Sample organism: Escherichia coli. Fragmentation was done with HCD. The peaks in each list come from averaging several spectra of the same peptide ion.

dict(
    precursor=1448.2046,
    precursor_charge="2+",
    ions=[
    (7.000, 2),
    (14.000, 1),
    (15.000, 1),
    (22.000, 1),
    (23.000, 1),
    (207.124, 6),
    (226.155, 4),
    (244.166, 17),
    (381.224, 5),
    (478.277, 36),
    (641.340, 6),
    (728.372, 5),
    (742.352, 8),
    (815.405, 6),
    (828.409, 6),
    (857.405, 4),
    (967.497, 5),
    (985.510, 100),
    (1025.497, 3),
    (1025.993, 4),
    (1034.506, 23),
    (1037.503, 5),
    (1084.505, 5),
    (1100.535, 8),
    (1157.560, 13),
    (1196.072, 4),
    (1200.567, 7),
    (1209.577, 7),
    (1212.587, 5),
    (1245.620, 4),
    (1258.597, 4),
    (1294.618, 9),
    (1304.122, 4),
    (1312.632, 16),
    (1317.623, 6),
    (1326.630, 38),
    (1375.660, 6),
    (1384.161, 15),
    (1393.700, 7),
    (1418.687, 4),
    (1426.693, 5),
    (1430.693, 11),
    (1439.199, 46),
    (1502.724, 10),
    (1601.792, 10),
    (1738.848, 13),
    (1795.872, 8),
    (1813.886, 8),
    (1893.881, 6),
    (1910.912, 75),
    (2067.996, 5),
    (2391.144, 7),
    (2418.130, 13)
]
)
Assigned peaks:
y2 +PK 244.166
y3 +H 381.224
y4 +P 478.277
y5 +Y 641.340
y6 +S 728.372
y7 +S 815.405
y9 +GL 985.510
y10 +N[+0.9840] 1100.535
y11 +G 1157.560
y12 +H 1294.618
y18 2067.996
y18²⁺ 1034.506
y21²⁺ +QLD 1212.587
b7 828.409
b10 +NFR 1245.620
b12 +QE 1502.724
b13 +V 1601.792
b14 +H 1738.848
b15 +G 1795.872
b16 +N[+0.9840] 1910.912
b21 2418.130
b21²⁺ 1209.577
b23²⁺ +PH 1326.630
y2-H2O 226.155
y9-H2O 967.497
y18-H2O²⁺ 1025.497
y18-NH3²⁺ 1025.993
b16-NH3 1893.881
b21-H2O²⁺ 1200.567
b23-H2O²⁺ 1317.623
p-H2O²⁺ 1439.199
Peptide: LTQEQLDNFRQEVHGN[+0.9840]GLSSYPHPK, confident
PTMs: deamidation on N16 | Formula: C126H191N37O42 | Backbone bonds with an ion: 14 of 24 | Protein: Pyruvate dehydrogenase E1 component (aceE, P0AFG8) | Protein's organism: Escherichia coli | Residues whose order the peaks leave open: L1-E4, Q5-D7, N8-R10, Q11-E12, G17-L18, P24-K25